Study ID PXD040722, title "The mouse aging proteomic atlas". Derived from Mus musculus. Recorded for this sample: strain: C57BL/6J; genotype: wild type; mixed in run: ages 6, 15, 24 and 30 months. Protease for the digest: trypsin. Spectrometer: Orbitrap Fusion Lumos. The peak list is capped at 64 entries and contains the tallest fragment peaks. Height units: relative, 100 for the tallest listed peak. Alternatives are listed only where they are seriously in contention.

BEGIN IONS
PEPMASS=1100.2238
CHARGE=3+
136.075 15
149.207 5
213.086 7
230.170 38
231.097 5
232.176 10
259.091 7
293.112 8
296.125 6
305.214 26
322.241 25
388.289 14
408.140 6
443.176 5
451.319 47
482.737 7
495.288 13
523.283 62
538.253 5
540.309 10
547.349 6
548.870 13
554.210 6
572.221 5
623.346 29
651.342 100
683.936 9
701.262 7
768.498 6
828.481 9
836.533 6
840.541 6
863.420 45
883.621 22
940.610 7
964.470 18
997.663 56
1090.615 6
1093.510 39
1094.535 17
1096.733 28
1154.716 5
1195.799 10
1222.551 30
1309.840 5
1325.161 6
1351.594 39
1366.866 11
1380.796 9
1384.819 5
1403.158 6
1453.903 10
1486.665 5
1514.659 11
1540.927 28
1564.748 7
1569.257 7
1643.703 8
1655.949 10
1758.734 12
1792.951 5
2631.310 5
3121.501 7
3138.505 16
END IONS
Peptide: [TMTpro]-W[Dioxidation]QPDTEEEYEDSSGNVVNK[TMTpro]K[TMTpro]
Reliability: 90%
PTMs: a TMTpro tag on the N-terminus, dioxidation on W1, a TMTpro tag on K19 and a TMTpro tag on K20
Chemical formula: C124[13C]21H223N29[15N]6O51
Calculated mass: 3297.6459 Da
Mass error: +1.1 ppm
Backbone bonds with an ion: 18 of 19
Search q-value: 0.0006
Protein: Splicing factor 3A subunit 3 (Sf3a3, Q9D554)
Residues: 471-490
Species: Mus musculus
Neutral mass: 3297.650 Da
Fragment matches: 136.075 imm Y, 213.086 int(PD), 231.097 int(TE), 259.091 int(EE), 293.112 int(EY), 305.214 whole tag, 408.140 int(YED), 443.176 int(PDTE), 451.319 y1, 495.288 a1, 523.283 b1, 547.349 int(NK[TMTpro]), 548.870 y4^2+, 572.221 int(PDTEE), 623.346 a2, 651.342 b2, 683.936 y7^2+, 701.262 int(PDTEEE), 828.481 y10^2+, 863.420 b4, 883.621 y2, 964.470 b5, 997.663 y3, 1093.510 b6, 1096.733 y4, 1195.799 y5, 1222.551 b7, 1309.840 y6, 1351.594 b8, 1366.866 y7, 1453.903 y8, 1486.665 a9, 1514.659 b9, 1540.927 y9, 1643.703 b10, 1655.949 y10, 1758.734 b11